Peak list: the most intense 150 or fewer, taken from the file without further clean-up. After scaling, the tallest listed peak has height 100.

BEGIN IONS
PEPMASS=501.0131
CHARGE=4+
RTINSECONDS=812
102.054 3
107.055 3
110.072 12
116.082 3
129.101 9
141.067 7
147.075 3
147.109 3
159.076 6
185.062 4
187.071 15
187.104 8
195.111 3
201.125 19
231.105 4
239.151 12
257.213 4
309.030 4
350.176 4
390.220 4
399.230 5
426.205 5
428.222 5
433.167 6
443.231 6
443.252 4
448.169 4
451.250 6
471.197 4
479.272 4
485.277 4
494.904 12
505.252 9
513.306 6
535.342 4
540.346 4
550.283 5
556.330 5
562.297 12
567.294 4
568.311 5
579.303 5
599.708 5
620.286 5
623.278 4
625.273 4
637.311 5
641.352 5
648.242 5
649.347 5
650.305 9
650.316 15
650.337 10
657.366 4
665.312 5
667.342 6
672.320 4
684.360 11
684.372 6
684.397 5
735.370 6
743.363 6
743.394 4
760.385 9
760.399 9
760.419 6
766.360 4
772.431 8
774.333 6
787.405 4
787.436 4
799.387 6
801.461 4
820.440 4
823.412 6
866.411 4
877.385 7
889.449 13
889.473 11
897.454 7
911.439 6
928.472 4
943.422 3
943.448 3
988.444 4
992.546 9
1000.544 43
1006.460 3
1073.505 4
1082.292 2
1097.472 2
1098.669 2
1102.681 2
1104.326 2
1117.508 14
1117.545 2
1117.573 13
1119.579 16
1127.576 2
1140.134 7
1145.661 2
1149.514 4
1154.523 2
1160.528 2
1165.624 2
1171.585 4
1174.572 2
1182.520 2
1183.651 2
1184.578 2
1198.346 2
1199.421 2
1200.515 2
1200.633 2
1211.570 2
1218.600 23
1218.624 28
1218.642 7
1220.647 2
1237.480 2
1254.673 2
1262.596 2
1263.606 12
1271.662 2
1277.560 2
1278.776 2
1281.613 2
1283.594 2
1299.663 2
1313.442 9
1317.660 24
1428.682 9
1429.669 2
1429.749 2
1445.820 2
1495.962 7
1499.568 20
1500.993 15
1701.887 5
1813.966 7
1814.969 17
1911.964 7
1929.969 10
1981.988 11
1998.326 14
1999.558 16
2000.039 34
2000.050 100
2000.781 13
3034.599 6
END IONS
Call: ADLQKQVTDLEAEREQK (99%)
Mods: none | Molecular formula: C83H141N25O32 | Monoisotopic mass: 2000.0174 Da | Cleavages seen: 12 of 16 | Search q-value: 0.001 | Source protein: TNFAIP3-interacting protein 1 (TNIP1, Q15025) | Location: 343-359 | Measured neutral mass: 2000.023 Da | Residues whose order the peaks leave open: D9-L10, A12-R14, E15-Q16
Labelled peaks: 102.054 Imm-E, 129.101 y1-18, 147.109 y1, 159.076 a2, 187.071 b2, 428.222 b4, 485.277 internal DLQK, 550.283 y9-18(2+), 556.330 b5, 650.337 y11-18(2+), 667.342 b6-17, 672.320 y5-17, 684.372 b6, 743.363 y6-17, 760.399 y6, 787.405 y13(2+), 799.387 b14(2+), 889.449 y7, 1117.573 y9, 1200.633 y10-18, 1218.600 y10, 1299.663 y11-18, 1317.660 y11, 1428.682 y12-17, 1429.669 y12-17 13C, 1701.887 y14, 1814.969 y15, 1911.964 y16-18, 1929.969 y16

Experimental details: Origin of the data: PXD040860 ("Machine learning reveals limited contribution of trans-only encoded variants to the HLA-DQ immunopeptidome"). The sample material stems from Homo sapiens. Sample conditions: run type: fraction series; strain: IHW09063; material: HLA-homozygous B lymphoblastoid cells; medium: RPMI with 15% fetal bovine serum and sodium pyruvate; extract: HLA-DQ-bound peptides (SPVL3 antibody affinity eluate); fraction: RP-HPLC fraction 19. The workflow contained no protease digestion step. Analysis was carried out on TripleTOF 5600.